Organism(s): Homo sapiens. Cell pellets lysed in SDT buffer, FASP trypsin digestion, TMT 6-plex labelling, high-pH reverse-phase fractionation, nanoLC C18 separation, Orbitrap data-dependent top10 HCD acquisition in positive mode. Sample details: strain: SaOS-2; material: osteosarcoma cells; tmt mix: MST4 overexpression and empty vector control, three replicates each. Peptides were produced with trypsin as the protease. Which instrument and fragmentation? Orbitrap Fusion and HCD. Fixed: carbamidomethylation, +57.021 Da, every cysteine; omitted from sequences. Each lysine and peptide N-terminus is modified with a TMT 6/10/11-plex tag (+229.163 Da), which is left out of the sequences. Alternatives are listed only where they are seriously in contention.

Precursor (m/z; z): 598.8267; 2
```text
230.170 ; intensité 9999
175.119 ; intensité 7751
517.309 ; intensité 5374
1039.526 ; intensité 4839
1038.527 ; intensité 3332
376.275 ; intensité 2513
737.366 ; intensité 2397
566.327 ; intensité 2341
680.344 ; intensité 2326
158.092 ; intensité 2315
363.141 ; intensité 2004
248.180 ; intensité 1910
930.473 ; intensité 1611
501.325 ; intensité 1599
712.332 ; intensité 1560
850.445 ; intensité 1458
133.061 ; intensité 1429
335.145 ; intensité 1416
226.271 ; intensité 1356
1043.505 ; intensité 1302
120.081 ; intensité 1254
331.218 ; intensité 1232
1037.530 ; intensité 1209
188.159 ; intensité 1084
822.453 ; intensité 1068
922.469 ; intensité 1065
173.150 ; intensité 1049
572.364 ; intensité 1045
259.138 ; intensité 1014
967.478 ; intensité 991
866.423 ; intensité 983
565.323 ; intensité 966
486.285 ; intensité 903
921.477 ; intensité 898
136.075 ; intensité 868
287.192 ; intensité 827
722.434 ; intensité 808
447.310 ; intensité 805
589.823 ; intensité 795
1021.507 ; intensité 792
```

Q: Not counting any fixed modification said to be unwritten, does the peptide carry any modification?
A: No, none.

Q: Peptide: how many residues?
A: 9 amino acid residues.

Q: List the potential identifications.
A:
#1 TFSDGLATR | very strong, 99%

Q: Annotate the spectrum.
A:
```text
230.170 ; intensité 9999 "whole tag"
175.119 ; intensité 7751 "y1+"
517.309 ; intensité 5374 "y5+"
1039.526 ; intensité 4839 "unassigned"
1038.527 ; intensité 3332 "unassigned"
376.275 ; intensité 2513 "unassigned"
737.366 ; intensité 2397 "b5+"
566.327 ; intensité 2341 "unassigned"
680.344 ; intensité 2326 "b4+"
158.092 ; intensité 2315 "y1-NH3+"
363.141 ; intensité 2004 "unassigned"
248.180 ; intensité 1910 "unassigned"
930.473 ; intensité 1611 "unassigned"
501.325 ; intensité 1599 "unassigned"
712.332 ; intensité 1560 "unassigned"
850.445 ; intensité 1458 "b6+"
133.061 ; intensité 1429 "unassigned"
335.145 ; intensité 1416 "unassigned"
226.271 ; intensité 1356 "unassigned"
1043.505 ; intensité 1302 "unassigned"
120.081 ; intensité 1254 "imm F"
331.218 ; intensité 1232 "b1+"
1037.530 ; intensité 1209 "unassigned"
188.159 ; intensité 1084 "unassigned"
822.453 ; intensité 1068 "a6+"
922.469 ; intensité 1065 "unassigned"
173.150 ; intensité 1049 "unassigned"
572.364 ; intensité 1045 "unassigned"
259.138 ; intensité 1014 "y2-NH3+"
967.478 ; intensité 991 "unassigned"
866.423 ; intensité 983 "y8+"
565.323 ; intensité 966 "b3+"
486.285 ; intensité 903 "unassigned"
921.477 ; intensité 898 "b7+"
136.075 ; intensité 868 "unassigned"
287.192 ; intensité 827 "unassigned"
722.434 ; intensité 808 "unassigned"
447.310 ; intensité 805 "unassigned"
589.823 ; intensité 795 "prec-H2O++"
1021.507 ; intensité 792 "unassigned"
```